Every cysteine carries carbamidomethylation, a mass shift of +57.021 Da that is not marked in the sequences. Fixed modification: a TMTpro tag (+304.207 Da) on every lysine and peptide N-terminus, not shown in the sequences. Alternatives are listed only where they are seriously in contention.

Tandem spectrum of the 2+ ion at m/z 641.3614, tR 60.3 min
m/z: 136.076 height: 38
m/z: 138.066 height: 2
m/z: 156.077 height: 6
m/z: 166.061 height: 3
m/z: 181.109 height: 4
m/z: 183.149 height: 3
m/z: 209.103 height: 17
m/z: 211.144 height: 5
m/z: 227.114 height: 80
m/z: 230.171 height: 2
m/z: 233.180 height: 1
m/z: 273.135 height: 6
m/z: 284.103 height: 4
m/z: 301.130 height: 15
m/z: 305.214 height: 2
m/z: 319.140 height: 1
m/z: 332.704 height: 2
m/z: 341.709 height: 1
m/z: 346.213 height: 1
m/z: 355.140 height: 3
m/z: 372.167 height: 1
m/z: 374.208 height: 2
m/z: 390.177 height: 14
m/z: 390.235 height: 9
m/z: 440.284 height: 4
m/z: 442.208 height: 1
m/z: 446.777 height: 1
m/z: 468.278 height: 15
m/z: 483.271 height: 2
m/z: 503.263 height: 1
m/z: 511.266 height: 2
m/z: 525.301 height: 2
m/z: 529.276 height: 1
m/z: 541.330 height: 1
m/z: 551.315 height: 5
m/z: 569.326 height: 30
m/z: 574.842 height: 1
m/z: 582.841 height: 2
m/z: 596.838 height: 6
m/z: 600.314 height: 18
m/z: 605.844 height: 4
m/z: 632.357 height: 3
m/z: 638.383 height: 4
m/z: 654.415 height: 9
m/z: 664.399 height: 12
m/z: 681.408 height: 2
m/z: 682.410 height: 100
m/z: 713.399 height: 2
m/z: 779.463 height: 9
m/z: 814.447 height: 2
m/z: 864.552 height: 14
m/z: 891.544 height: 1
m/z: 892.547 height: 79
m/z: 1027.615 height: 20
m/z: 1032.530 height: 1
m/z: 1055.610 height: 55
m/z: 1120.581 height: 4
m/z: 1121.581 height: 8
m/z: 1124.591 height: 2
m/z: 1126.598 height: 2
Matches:
1. YTLPLYHA (near certain)
Formula: C56[13C]7H93N11[15N]2O15
Theoretical neutral mass: 1280.7090 Da
Mass error: -0.6 ppm
Protein match: Aminopeptidase B (Rnpep, Q8VCT3)
Peptide ends: one end was not made by the enzyme
Fragment assignments: [(682.410, "b3+"), (227.114, "y2+"), (892.547, "b5+"), (1055.610, "b6+"), (136.076, "Imm-Y"), (569.326, "b2+"), (1027.615, "a6+"), (600.314, "y5+"), (209.103, "y2-H2O+"), (301.130, "int YH"), (468.278, "b1+"), (864.552, "a5+"), (390.177, "y3+"), (664.399, "b3-H2O+"), (779.463, "b4+"), (654.415, "a3+"), (273.135, "int YH-CO"), (596.838, "b7++"), (211.144, "int LP"), (551.315, "b2-H2O+"), (440.284, "a1+"), (183.149, "int LP-CO"), (632.357, "precursor-H2O++"), (374.208, "int PLY"), (305.214, "whole tag"), (511.266, "int PLYH"), (713.399, "y6+"), (814.447, "y7+"), (372.167, "y3-H2O+"), (541.330, "a2+"), (503.263, "y4+")]

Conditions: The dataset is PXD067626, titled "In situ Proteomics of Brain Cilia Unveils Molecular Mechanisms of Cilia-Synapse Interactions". Taxonomy: Mus musculus. Experimental condition: extract: streptavidin-enriched biotinylated proteins; fraction: fraction 7. Protease used: trypsin. Fragmentation used: HCD.